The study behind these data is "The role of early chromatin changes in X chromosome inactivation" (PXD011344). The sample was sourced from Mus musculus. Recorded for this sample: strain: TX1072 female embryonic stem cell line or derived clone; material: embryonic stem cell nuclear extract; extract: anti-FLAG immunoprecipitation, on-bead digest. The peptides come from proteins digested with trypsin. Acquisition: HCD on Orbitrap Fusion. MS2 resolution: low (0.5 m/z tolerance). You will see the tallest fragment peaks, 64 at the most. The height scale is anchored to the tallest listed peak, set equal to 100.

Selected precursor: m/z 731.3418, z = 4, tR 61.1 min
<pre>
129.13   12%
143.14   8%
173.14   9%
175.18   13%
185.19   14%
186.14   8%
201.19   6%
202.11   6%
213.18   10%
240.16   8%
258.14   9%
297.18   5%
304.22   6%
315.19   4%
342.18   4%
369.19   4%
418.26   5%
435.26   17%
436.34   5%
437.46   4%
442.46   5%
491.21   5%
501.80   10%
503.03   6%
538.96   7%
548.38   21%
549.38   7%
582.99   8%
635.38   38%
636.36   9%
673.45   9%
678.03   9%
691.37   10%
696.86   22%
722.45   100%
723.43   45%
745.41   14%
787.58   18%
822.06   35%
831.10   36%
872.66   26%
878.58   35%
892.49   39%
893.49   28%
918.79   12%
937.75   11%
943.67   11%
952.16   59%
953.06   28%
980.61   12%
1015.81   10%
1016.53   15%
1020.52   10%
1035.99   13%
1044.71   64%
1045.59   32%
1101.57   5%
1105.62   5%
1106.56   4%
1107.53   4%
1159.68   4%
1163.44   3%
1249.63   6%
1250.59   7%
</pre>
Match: NSFSGHDPQHHTIDSLEQGISSLMER
Probability correct: 0.99
Molecular formula: C122H188N38O44S
Mass error: +0.6 ppm
Share of listed intensity explained: 65%
Backbone bonds with an ion: 15 of 25
Species: Mus musculus
Order not shown by the fragments: N1-S2, F3-D7, P8-H10, H11-T12, I13-D14, L16-E17
Peak labels:
m/z 175.18: y1
m/z 185.19: b2-NH3
m/z 202.11: b2
m/z 304.22: y2
m/z 435.26: y3
m/z 548.38: y4
m/z 549.38: y4 isotope
m/z 635.38: y5
m/z 636.36: y5 isotope
m/z 673.45: b12^2
m/z 678.03: b18^3
m/z 696.86: b19^3
m/z 722.45: y6
m/z 723.43: y6 isotope
m/z 745.41: b7
m/z 787.58: b14^2
m/z 822.06: b15-H2O^2
m/z 831.10: b15^2
m/z 878.58: b16-H2O^2
m/z 892.49: y8
m/z 893.49: y8 isotope
m/z 952.16: b17^2
m/z 1020.52: y9
m/z 1044.71: b19^2
m/z 1107.53: b10